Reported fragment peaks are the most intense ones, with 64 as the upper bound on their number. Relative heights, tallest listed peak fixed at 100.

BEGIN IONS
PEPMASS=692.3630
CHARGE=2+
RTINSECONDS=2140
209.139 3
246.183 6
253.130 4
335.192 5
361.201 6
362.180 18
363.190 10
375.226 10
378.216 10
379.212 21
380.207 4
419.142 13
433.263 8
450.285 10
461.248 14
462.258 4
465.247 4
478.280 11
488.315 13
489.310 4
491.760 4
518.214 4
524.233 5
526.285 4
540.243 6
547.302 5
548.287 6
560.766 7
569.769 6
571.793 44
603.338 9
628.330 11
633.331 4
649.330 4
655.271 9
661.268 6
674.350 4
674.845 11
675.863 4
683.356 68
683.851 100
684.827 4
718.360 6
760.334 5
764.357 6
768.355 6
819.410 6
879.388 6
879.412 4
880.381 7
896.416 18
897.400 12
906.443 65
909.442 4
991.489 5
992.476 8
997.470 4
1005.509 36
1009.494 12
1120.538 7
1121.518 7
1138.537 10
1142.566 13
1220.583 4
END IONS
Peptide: QIHVSTDDIEVK
Match confidence: near certain
Alternatives: none close
Formula: C59H98N16O22 | Mass error: +5.3 ppm | Share of listed intensity explained: 78% | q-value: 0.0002 | Precursor neutral mass: 1382.711 Da
Interpreted peaks: 246.18 = y2; 375.23 = y3; 488.32 = y4; 603.34 = y5; 718.36 = y6; 819.41 = y7; 906.44 = y8; 1005.51 = y9; 1142.57 = y10; 571.79 = y10++; 628.33 = y11++; 379.21 = b3; 478.28 = b4; 896.42 = b8; 1009.49 = b9; 1138.54 = b10; 569.77 = b10++; 361.20 = b3-H2O; 362.18 = b3-NH3; 461.25 = b4-NH3; 547.30 = b5-H2O; 548.29 = b5-NH3; 649.33 = b6-NH3; 764.36 = b7-NH3; 879.39 = b8-NH3; 991.49 = b9-H2O; 992.48 = b9-NH3; 1120.54 = b10-H2O; 1121.52 = b10-NH3; 560.77 = b10-H2O++; 1220.58 = b11-NH3; 450.29 = a4; 683.36 = precursor-H2O++; 683.85 = precursor-NH3++; 419.14 = int. STDD

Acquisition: This sample is of Adineta vaga origin. Proteins were cut into peptides with trypsin. What were the spectra measured on? timsTOF Pro.